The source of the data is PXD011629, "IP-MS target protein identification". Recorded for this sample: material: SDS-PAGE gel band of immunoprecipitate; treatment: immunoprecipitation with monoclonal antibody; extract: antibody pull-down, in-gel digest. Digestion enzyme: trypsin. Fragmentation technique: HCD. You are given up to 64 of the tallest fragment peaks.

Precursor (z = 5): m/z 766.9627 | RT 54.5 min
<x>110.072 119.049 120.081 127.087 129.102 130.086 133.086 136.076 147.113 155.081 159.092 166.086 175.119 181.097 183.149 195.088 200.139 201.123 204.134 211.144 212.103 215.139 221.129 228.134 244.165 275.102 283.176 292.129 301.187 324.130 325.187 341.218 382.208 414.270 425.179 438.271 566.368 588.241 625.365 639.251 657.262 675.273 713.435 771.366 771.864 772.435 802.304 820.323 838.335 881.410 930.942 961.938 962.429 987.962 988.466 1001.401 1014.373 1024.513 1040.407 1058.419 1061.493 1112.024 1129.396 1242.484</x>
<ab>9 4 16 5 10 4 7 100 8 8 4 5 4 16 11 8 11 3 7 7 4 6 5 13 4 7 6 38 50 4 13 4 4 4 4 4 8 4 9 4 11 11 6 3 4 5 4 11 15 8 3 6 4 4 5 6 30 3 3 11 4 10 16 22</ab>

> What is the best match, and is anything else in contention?
GHETYSYYGPLNLLTFNVGYHNEHHDFPNIPGK
Confidence: very strong, 99%
Not ruled out: none found

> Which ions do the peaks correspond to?
y1 = 147.113, y2 = 204.134, y3 = 301.187, y4 = 414.270, y6 = 625.365, y7 = 772.435, y9 = 1024.513, y13++ = 771.366, y15++ = 881.410, y16++ = 930.942, y17++ = 987.962, y18++ = 1061.493, y19++ = 1112.024, b2 = 195.088, b3 = 324.130, b4 = 425.179, b5 = 588.241, b6 = 675.273, b7 = 838.335, b8 = 1001.401, b9 = 1058.419, y1-H2O = 129.102, y1-NH3 = 130.086, y3-H2O = 283.176, b6-H2O = 657.262, b7-H2O = 820.323, b9-H2O = 1040.407, internal GP-CO = 127.087, internal GP = 155.081, internal PL-CO = 183.149, internal LN-CO = 200.139, internal PL = 211.144, internal PN = 212.103, internal LT = 215.139, internal LN = 228.134, internal PLN = 325.187, internal LNL = 341.218, internal GPLN = 382.208, internal PLNL = 438.271, imm. H = 110.072, imm. F = 120.081, imm. Y = 136.076, y13++ iso1 = 771.864, y17++ iso1 = 988.466

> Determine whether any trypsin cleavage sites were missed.
None.

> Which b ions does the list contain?
b2, b3, b4, b5, b6, b7, b8 and b9.

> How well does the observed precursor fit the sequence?
Using the theoretical m/z of 766.9655, one obtains an error of -3.7 ppm.